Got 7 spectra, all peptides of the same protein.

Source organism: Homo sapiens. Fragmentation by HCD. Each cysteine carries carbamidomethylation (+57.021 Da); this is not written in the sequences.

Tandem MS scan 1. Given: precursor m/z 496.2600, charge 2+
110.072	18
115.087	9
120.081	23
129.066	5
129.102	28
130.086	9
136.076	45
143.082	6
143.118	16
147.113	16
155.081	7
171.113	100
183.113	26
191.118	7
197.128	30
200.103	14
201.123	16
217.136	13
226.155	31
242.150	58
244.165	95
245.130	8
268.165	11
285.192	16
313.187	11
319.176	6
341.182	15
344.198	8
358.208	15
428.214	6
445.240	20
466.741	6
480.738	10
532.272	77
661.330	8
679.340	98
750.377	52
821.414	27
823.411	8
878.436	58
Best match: LGAAFSSNPK - 0.90
Assigned peaks:
- b2, 171.11
- y6, 679.34
- y2, 244.17
- y5, 532.27
- b3, 242.15
- y9, 878.44
- y7, 750.38
- y2-H2O, 226.16
- y1-H2O, 129.10
- y8, 821.41
- imm(F), 120.08
- y4, 445.24
- a4, 285.19
- y1, 147.11
- a2, 143.12
- y3, 358.21
- y3-NH3, 341.18
- int(GAA), 200.10
- b4, 313.19
- y1-NH3, 130.09
- int(AA-CO), 115.09
- y6-H2O, 661.33
- y4-NH3, 428.21
- int(AA), 143.08
- int(GA), 129.07

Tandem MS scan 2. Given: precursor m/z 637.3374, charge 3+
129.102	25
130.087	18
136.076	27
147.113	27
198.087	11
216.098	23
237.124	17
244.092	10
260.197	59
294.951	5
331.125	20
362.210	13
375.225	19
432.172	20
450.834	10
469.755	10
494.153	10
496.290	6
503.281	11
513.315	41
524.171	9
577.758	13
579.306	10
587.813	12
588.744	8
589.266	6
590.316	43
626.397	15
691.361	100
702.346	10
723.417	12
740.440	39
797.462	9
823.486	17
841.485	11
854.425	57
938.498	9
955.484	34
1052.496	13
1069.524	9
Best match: KRLDINTNTYTSQDLK - 0.99
Assigned peaks:
- y6, 691.36
- y2, 260.20
- y7, 854.43
- y5, 590.32
- b4, 513.32
- b6, 740.44
- y8, 955.48
- imm(Y), 136.08
- y1, 147.11
- y1-H2O, 129.10
- int(NT), 216.10
- int(SQD), 331.13
- int(TSQD), 432.17
- y3, 375.23
- y1-NH3, 130.09
- b7-H2O, 823.49
- b5, 626.40
- b6-NH3²⁺, 362.21
- y9-NH3, 1052.50
- b6-NH3, 723.42
- y4, 503.28
- int(NT-H2O), 198.09
- b7, 841.49
- int(QD), 244.09
- b8-NH3²⁺, 469.76
- b8-NH3, 938.50
- y9, 1069.52
- b4-NH3, 496.29

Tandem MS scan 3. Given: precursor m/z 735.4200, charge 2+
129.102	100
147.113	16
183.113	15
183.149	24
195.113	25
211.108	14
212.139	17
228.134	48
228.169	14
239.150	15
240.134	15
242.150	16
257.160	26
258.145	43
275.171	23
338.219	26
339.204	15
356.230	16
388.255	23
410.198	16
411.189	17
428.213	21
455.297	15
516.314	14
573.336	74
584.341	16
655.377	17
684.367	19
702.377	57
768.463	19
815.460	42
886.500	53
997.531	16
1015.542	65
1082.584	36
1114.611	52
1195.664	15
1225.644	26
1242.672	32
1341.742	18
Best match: KVQVEAIEGGALQK - 0.99
Assigned peaks:
- y1-H2O, 129.10
- y6, 573.34
- y10, 1015.54
- y7, 702.38
- y9, 886.50
- y11, 1114.61
- int(VQ), 228.13
- y2-NH3, 258.15
- y8, 815.46
- b11, 1082.58
- y12, 1242.67
- y12-NH3, 1225.64
- y2-H2O, 257.16
- b3-H2O, 338.22
- y2, 275.17
- y3, 388.26
- int(QVEA), 428.21
- b7, 768.46
- y7-H2O, 684.37
- y13, 1341.74
- b6, 655.38
- int(LQ), 242.15
- b3, 356.23
- y1, 147.11
- b5, 584.34
- y10-H2O, 997.53
- b12, 1195.66
- b4, 455.30
- b3-NH3, 339.20
- y5, 516.31
- b2, 228.17

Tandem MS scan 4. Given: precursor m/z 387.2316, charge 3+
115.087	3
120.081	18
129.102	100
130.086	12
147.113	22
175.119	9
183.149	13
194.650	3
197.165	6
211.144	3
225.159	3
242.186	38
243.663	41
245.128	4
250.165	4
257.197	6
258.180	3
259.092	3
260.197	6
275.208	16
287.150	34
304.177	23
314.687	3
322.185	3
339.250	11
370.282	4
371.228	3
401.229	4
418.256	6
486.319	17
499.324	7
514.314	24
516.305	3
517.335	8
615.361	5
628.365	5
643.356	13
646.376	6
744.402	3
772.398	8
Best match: FRPIEELKK - 0.99
Assigned peaks:
- y1-H2O, 129.10
- int(LK), 242.19
- b2-NH3, 287.15
- b4, 514.31
- b2, 304.18
- y1, 147.11
- imm(F), 120.08
- a4, 486.32
- y2, 275.21
- int(PI-CO), 183.15
- b5, 643.36
- y1-NH3, 130.09
- y4, 517.34
- b6, 772.40
- y4-H2O, 499.32
- y2-H2O, 257.20
- y5, 646.38
- y5-H2O, 628.37
- a5, 615.36
- y4-H2O²⁺, 250.17
- b3, 401.23
- y3-H2O, 370.28
- y5-H2O²⁺, 314.69
- y3²⁺, 194.65
- int(EE), 259.09
- y6-H2O²⁺, 371.23
- b5²⁺, 322.19
- y2-NH3, 258.18
- a6, 744.40
- int(PI), 211.14

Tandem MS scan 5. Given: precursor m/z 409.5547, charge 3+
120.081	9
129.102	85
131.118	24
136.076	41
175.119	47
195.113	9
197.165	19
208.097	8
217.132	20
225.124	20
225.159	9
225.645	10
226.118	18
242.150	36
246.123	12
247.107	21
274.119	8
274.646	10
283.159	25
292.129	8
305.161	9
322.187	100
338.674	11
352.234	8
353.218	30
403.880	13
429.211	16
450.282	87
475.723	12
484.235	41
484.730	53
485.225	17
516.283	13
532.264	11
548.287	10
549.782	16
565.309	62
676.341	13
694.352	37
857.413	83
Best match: KLQYEDKFR - 0.99
Assigned peaks:
- y2, 322.19
- y3, 450.28
- y6, 857.41
- y4, 565.31
- y7-NH3²⁺, 484.73
- y1, 175.12
- imm(Y), 136.08
- y7-H2O²⁺, 484.24
- y5, 694.35
- int(LQ), 242.15
- b3-NH3, 353.22
- y4²⁺, 283.16
- y3-NH3²⁺, 217.13
- y6²⁺, 429.21
- y8²⁺, 549.78
- p-NH3³⁺, 403.88
- y5-H2O, 676.34
- b4-NH3, 516.28
- y5-H2O²⁺, 338.67
- y4-NH3²⁺, 274.65
- y3²⁺, 225.65
- y4-NH3, 548.29
- imm(F), 120.08
- b2-NH3, 225.16
- y2-NH3, 305.16
- int(QY), 292.13
- b3-H2O, 352.23

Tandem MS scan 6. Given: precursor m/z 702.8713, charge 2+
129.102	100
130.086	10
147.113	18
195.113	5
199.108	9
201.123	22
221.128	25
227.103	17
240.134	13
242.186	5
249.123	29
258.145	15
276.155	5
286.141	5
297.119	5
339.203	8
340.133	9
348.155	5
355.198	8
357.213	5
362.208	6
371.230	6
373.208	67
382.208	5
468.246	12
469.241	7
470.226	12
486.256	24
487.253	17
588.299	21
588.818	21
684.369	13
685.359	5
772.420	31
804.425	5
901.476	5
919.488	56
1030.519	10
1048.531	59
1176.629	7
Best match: N(+0.98)LKEFALTNPEK - 0.99
Assigned peaks:
- y1-H2O, 129.10
- y3, 373.21
- y9, 1048.53
- y8, 919.49
- y7, 772.42
- b4, 486.26
- a2, 201.12
- y10²⁺, 588.82
- y5, 588.30
- y1, 147.11
- y4, 487.25
- int(PE), 227.10
- y2-H2O, 258.15
- y4-NH3, 470.23
- b4-H2O, 468.25
- y1-NH3, 130.09
- y9-H2O, 1030.52
- int(PE-CO), 199.11
- b3-H2O, 339.20
- y3-H2O, 355.20
- y10, 1176.63
- y4-H2O, 469.24
- int(LKE), 371.23
- int(EFA), 348.16
- b3, 357.21
- int(LK), 242.19
- y2, 276.16

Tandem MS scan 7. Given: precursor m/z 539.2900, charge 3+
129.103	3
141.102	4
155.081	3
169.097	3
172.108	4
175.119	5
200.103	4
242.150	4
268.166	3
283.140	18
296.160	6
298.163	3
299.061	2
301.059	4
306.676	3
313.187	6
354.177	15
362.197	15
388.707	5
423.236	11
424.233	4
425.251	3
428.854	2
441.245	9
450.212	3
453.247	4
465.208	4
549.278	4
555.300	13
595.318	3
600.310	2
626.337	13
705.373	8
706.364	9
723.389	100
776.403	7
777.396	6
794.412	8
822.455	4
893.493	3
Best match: QALQPGQAVPAGSHVR - 0.90
Assigned peaks:
- int(QPG), 283.14
- y7²⁺, 362.20
- int(PGQA), 354.18
- y5, 555.30
- y6, 626.34
- b4-H2O, 423.24
- b4, 441.25
- b7-H2O, 705.37
- b8, 794.41
- b8-H2O, 776.40
- b3, 313.19
- b3-NH3, 296.16
- b8-NH3, 777.40
- y1, 175.12
- a2, 172.11
- int(PA-CO), 141.10
- int(LQ), 242.15
- y8, 822.46
- int(PAGSHV), 549.28
- int(PGQAV), 453.25
- b2, 200.10
- b9, 893.49
- int(PAGSH), 450.21
- int(PG), 155.08
- int(PA), 169.10
- b6, 595.32
- int(AVP), 268.17

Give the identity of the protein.
Nucleotide exchange factor SIL1 (SIL1, Q9H173).

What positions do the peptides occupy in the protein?
NLKEFALTNPEK (34-45), QALQPGQAVPAGSHVR (77-92), KLQYEDKFR (103-111), KRLDINTNTYTSQDLK (117-132), FRPIEELKK (161-169), LGAAFSSNPK (250-259), KVQVEAIEGGALQK (259-272).

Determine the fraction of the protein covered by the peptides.
18% of the sequence (85 out of 461 residues).